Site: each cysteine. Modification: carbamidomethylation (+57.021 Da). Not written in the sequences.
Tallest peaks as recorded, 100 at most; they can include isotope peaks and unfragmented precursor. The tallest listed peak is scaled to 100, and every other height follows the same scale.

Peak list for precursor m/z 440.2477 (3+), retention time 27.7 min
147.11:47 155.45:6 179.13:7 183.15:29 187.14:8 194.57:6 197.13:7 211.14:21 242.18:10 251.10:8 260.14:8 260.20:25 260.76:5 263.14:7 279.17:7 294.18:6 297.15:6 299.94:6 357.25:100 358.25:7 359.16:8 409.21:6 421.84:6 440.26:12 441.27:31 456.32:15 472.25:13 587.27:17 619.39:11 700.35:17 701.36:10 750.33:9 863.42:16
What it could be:
#1 IKDDLDYVPLK - 99%
Share of listed intensity explained: 70%; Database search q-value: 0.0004; Precursor neutral mass: 1317.721 Da; Order taken from the database: I1-K2, L5-D6
Ion assignments:
ion	m/z
y1	147.11
y2	260.20
y3	357.25
y3^2	179.13
y4	456.32
y5	619.39
b2	242.18
b4	472.25
b6	700.35
b7	863.42
int. PL-CO	183.15
int. VP	197.13
int. PL	211.14
int. YV	263.14
int. KDD	359.16
y3 isotope	358.25
b6 isotope	701.36

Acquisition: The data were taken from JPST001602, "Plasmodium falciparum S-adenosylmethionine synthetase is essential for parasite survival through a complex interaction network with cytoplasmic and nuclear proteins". The digestion used trypsin. Fragmentation mode: HCD.